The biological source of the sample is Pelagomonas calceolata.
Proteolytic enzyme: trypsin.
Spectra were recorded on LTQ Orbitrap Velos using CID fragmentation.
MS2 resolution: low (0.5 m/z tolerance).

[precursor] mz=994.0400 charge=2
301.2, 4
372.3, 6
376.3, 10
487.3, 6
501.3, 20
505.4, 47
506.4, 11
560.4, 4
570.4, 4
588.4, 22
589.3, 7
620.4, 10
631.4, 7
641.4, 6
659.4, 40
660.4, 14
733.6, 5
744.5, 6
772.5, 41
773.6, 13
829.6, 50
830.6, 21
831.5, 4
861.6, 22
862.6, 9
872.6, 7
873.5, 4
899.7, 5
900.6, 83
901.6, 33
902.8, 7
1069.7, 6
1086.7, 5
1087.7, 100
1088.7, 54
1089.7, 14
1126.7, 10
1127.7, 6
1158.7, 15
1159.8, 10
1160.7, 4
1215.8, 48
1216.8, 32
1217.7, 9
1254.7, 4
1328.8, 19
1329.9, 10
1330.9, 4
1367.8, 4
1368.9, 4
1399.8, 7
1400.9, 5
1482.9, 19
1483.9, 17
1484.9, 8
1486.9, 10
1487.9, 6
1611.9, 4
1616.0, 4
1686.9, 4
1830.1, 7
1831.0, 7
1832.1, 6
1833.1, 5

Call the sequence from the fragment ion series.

The uncharged mass of the precursor at m/z 994.0400 (2+) is 1986.065 Da.

y-ion ladder, read starting at the C-terminus, from H2O plus a proton (19.018):
y1 376.3: +357.3 = K(+229.16)
y2 505.4: +129.1 = E
y3 620.4: +115.0 = D
y4 733.6: +113.2 = L/I
y(n) 861.6: +128.0 = tentatively Q, or A + G, order unknown
y(n) 1087.7: +226.1 = tentatively E + P, or L/I + L/I, order unknown
y(n) 1158.7: +71.0 = A
y(n) 1215.8: +57.1 = G
y(n) 1328.8: +113.0 = L/I
y(n) 1399.8: +71.0 = A
y(n) 1486.9: +87.1 = S
y(n) 1616.0: +129.1 = E
y(n) 1686.9: +70.9 = A
Final y -> MH+: 300.2 = A with the terminal +229.16

Reading the b ions from the N-terminus, with a proton (1.007) as the start:
b1 301.2: +300.2 = A with the terminal +229.16
b2 372.3: +71.1 = A
b3 501.3: +129.0 = E
b4 588.4: +87.1 = S
b5 659.4: +71.0 = A
b6 772.5: +113.1 = L/I
b7 829.6: +57.1 = G
b8 900.6: +71.0 = A
b10 1126.7: +226.1 = tentatively E + P, or L/I + L/I, order unknown
b(n) 1254.7: +128.0 = tentatively Q, or A + G, order unknown
b(n) 1367.8: +113.1 = L/I
b(n) 1482.9: +115.1 = D
b(n) 1611.9: +129.0 = E
Spacing between the final b ion and MH+ minus water: 357.2 = K(+229.16)

Reading, N- to C-terminus: [TMT6plex]-AAESALGA<226.1><128.0>LDEK[TMT6plex] (unresolved stretches are given as masses). Leu and Ile weigh the same, so both are written L.

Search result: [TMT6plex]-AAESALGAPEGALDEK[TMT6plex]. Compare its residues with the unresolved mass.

226.1: PE, 226.095 by calculation
128.0: GA, 128.059 by calculation
Its calculated mass is 1986.068 Da, and the precursor gives 1986.065.

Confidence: 99%
Peak assignments: [(301.2, "b1"), (372.3, "b2"), (376.3, "y1"), (487.3, "y2-H2O"), (501.3, "b3"), (505.4, "y2"), (506.4, "y2 13C"), (560.4, "a4"), (570.4, "b4-H2O"), (588.4, "b4"), (589.3, "b4 13C"), (620.4, "y3"), (631.4, "a5"), (641.4, "b5-H2O"), (659.4, "b5"), (660.4, "b5 13C"), (733.6, "y4"), (744.5, "a6"), (772.5, "b6"), (773.6, "b6 13C"), (829.6, "b7"), (830.6, "b7 13C"), (861.6, "y6"), (862.6, "y6 13C"), (872.6, "a8"), (900.6, "b8"), (901.6, "b8 13C"), (1069.7, "y8-H2O"), (1087.7, "y8"), (1088.7, "y8 13C"), (1126.7, "b10"), (1127.7, "b10 13C"), (1158.7, "y9"), (1159.8, "y9 13C"), (1215.8, "y10"), (1216.8, "y10 13C"), (1254.7, "b12"), (1328.8, "y11"), (1329.9, "y11 13C"), (1367.8, "b13"), (1368.9, "b13 13C"), (1399.8, "y12"), (1400.9, "y12 13C"), (1482.9, "b14"), (1483.9, "b14 13C"), (1486.9, "y13"), (1487.9, "y13 13C"), (1611.9, "b15"), (1616.0, "y14"), (1686.9, "y15")]